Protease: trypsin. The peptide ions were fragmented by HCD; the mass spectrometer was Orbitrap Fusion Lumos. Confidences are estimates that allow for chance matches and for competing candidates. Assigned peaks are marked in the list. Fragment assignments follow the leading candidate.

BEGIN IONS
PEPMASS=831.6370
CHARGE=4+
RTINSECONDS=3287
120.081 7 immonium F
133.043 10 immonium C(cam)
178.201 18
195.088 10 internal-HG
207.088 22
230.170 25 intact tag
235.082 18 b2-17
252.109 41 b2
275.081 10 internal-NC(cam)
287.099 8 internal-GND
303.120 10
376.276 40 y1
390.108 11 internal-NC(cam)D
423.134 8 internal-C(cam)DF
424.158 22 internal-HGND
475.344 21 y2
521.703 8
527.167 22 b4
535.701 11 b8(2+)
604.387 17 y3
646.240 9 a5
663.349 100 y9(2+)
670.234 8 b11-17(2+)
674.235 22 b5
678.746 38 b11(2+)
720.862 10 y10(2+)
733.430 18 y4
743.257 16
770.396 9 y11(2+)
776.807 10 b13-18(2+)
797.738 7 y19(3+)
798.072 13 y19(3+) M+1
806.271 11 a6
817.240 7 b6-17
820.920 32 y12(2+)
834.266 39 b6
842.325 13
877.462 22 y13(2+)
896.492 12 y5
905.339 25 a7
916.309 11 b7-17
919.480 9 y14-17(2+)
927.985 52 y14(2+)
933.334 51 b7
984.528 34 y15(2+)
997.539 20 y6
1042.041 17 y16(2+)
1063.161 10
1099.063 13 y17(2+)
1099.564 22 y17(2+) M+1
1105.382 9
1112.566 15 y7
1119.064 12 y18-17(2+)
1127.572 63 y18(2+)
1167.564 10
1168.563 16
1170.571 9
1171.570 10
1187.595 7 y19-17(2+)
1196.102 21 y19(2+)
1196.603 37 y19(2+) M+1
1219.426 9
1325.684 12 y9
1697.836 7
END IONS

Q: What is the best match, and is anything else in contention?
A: HNC(cam)DFC(cam)VHGNDITLTVDGRDTYEEVK(tmt)
Reliability: firm, 99%